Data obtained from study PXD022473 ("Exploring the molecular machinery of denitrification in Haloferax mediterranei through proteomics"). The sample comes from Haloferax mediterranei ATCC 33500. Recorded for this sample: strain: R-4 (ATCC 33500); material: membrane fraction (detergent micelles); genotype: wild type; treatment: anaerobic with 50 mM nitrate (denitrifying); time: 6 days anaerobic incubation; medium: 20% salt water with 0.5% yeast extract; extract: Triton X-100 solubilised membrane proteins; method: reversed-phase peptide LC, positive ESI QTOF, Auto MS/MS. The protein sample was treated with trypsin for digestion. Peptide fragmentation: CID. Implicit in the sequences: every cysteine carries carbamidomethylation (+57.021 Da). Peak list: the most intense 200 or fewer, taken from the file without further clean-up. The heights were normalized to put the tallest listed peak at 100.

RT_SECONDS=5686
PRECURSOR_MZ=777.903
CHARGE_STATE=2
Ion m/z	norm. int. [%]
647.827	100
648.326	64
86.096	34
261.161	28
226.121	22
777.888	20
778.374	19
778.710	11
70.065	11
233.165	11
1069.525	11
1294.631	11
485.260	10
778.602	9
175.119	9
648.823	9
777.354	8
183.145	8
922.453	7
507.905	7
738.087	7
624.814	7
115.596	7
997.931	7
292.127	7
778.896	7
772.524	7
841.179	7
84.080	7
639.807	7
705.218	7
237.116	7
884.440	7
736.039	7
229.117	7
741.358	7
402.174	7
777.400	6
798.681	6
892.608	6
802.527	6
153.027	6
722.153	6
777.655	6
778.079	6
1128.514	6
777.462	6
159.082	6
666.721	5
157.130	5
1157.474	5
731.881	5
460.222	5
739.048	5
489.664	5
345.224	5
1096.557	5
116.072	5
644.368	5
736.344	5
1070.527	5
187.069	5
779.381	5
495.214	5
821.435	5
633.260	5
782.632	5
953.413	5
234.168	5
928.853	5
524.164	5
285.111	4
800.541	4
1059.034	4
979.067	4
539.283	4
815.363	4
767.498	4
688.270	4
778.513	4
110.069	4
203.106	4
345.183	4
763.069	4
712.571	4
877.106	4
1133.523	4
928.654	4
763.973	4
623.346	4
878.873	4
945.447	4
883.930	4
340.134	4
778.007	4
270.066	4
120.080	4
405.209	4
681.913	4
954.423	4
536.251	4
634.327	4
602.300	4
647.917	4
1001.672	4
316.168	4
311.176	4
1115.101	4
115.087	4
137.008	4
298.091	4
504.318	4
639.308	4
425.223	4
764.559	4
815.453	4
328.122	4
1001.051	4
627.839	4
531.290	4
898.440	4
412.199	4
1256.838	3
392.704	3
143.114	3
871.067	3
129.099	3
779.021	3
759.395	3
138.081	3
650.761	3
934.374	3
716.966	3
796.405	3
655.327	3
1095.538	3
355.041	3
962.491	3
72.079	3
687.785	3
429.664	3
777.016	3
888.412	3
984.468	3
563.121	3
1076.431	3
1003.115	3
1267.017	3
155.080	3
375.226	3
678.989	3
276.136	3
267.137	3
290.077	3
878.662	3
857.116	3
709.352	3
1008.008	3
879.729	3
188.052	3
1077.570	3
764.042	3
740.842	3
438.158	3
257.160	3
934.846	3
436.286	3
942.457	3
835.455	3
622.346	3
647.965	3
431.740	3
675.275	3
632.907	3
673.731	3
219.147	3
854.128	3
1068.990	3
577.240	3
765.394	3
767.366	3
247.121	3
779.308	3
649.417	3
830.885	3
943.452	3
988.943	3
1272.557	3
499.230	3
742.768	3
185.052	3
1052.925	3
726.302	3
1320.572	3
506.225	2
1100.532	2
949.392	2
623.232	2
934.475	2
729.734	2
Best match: FLPQFYDLADAVR
Chance of being right: 99%
Molecular formula: C74H107N17O20; Source protein: HD domain-containing protein (HFX_1176, I3R3S9); Protein's organism: Haloferax mediterranei; Measured neutral mass: 1553.791 Da; Order taken from the database: F1-L2, P3-Q4, A11-V12
Peak assignments:
175.119  y1 +R
345.224  y3 +AV
531.290  y5 +AD
644.368  y6 +L
759.395  y7 +D
922.453  y8 +Y
1069.525  y9 +F
1294.631  y11 +PQ
647.827  y11(2+)
261.161  b2 +FL
796.405  b6
1095.538  b9 +DLA
257.160  y2-NH3
639.308  y11-NH3(2+)
233.165  a2
536.251  PQFY internal
70.065  imm(P)
72.079  imm(V)
86.096  imm(L/I)
120.080  imm(F)
234.168  a2 M+1
648.326  y11(2+) M+1
648.823  y11(2+) M+2
1070.527  y9 M+1